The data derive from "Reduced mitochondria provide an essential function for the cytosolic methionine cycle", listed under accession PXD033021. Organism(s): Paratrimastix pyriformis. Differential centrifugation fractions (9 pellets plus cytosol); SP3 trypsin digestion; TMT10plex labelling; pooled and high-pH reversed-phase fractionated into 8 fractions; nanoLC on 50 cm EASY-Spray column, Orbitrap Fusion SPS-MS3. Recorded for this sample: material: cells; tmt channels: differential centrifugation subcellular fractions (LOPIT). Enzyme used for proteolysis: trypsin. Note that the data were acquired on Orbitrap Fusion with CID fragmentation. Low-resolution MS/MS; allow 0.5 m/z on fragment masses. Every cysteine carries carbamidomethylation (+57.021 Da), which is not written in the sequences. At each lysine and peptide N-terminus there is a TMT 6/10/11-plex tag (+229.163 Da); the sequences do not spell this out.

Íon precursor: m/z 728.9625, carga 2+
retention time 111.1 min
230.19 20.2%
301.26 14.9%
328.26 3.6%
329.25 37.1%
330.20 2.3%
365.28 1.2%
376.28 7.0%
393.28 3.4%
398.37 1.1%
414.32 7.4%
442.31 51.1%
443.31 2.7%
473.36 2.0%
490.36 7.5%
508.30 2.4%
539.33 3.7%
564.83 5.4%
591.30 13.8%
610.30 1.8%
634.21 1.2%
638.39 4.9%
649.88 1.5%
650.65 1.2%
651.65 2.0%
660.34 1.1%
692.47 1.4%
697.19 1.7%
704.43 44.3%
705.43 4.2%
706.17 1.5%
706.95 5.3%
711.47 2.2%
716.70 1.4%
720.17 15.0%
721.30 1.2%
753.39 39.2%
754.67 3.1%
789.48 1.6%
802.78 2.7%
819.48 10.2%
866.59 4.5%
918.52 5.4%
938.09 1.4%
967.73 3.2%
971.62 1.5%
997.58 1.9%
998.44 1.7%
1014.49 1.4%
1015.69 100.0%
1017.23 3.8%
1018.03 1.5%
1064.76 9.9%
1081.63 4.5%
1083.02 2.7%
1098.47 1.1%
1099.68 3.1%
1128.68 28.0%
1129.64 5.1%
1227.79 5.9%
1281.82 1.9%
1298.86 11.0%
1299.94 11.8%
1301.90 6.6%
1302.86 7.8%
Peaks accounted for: y1 = 376.28, y2 = 490.36, y3 = 591.30, y4 = 704.43, y5 = 819.48, y6 = 918.52, y7 = 1015.69, y7 2+ = 508.30, y8 = 1128.68, y8 2+ = 564.83, b1 = 329.25, b2 = 442.31, b3 = 539.33, b4 = 638.39, b5 = 753.39, b6 = 866.59, b7 = 967.73, b8 = 1081.63, y2-NH3 = 473.36, y7-H2O = 997.58, b8-NH3 = 1064.76, a1 = 301.26, a2 = 414.32, prec-H2O 2+ = 720.17, b2 iso1 = 443.31, y4 iso1 = 705.43, y8 iso1 = 1129.64
Assignment: VLPVDITNK [very strong]
Modified residues: only the fixed ones
Calculated mass: 1455.9067 Da
Explained intensity: 78%
Cleavages seen: 8 of 8
Protein: Transmembrane 9 superfamily member (PAPYR_4064, A0ABQ8ULA8)
Protein positions: 18-26
Species: Paratrimastix pyriformis
Residues whose order the peaks leave open: none